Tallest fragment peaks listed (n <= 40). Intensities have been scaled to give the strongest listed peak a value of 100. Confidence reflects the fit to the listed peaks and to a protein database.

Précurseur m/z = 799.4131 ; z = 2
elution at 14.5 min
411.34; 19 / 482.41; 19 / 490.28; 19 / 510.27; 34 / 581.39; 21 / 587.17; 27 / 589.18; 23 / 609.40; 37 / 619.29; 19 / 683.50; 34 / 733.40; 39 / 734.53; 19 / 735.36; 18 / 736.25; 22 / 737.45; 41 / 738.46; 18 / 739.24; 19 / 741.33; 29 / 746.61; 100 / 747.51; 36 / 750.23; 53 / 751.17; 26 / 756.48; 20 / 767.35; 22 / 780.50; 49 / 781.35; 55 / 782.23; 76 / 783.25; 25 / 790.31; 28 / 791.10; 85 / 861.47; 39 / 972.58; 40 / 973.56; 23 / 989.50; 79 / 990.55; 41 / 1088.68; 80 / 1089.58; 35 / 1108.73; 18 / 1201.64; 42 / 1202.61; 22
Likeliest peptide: VPAELVQQNEANASK
Match confidence: 99%
Modified residues: none | Chemical formula: C67H112N20O25 | Share of listed intensity explained: 49% | Bonds covered: 8 of 14 | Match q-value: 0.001 | Source protein: Ribonucleoprotein_p18_-_mitochondrial_precursor_-_putative (LINF_150008100, A0A6L0X1V2) | Organism: Leishmania infantum | Observed mass: 1596.812 Da | Order not shown by the fragments: P2-E4, A11-K15
Fragment ions: 490.28 y5, 619.29 y6, 733.40 y7, 861.47 y8, 989.50 y9, 1088.68 y10, 1201.64 y11, 750.23 y14++, 510.27 b5, 609.40 b6, 737.45 b7, 1108.73 b10, 482.41 a5, 581.39 a6, 790.31 prec-H2O++, 734.53 y7 isotope, 738.46 b7 isotope, 990.55 y9 isotope, 1089.58 y10 isotope, 1202.61 y11 isotope

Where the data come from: The sample was sourced from Leishmania infantum. Protease for the digest: trypsin. The mass spectrometer used was LTQ Orbitrap Velos, with CID as the fragmentation method. Fragment m/z values are accurate only to about 0.5.